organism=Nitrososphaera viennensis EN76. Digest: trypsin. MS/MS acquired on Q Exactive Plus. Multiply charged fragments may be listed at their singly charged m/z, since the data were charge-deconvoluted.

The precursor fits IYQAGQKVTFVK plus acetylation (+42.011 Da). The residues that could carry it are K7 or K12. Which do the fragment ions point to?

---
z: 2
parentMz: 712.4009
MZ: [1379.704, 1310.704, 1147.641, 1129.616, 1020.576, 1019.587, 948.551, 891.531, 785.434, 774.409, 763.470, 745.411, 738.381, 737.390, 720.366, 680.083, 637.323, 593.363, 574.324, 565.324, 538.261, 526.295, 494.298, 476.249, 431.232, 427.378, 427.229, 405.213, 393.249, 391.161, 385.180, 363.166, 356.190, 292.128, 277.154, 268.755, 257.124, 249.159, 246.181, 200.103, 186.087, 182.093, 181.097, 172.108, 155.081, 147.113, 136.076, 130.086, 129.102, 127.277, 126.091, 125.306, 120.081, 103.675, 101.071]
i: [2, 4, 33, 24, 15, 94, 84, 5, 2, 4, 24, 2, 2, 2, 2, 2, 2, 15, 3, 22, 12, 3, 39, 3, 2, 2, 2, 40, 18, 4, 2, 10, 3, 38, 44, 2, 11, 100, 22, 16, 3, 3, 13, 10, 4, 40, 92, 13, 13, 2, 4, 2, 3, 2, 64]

Evidence: y1 at 147.113, y2 at 246.181 and y4 at 494.298. Fits K7. Does not fit K12. The site of modification is K7; the peptide is IYQAGQK(ac)VTFVK.

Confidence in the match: 90%
Assigned peaks:
ion	m/z
imm(Q)	101.071
imm(F)	120.081
imm(K(ac)-17)	126.091
y1-18	129.102
y1-17	130.086
imm(Y)	136.076
y1	147.113
internal-QA-28	172.108
internal-GQ	186.087
internal-QA	200.103
y2	246.181
a2	249.159
internal-QAG	257.124
b2	277.154
internal-YQ	292.128
internal-GQK(ac)	356.190
internal-YQA	363.166
internal-QAGQ	385.180
y3	393.249
b3	405.213
internal-AGQK(ac)	427.229
b4	476.249
y4	494.298
y10-18^2	565.324
y10^2	574.324
y5	593.363
y6	763.470
y7	891.531
y8	948.551
y9	1019.587
y10	1147.641
y11	1310.704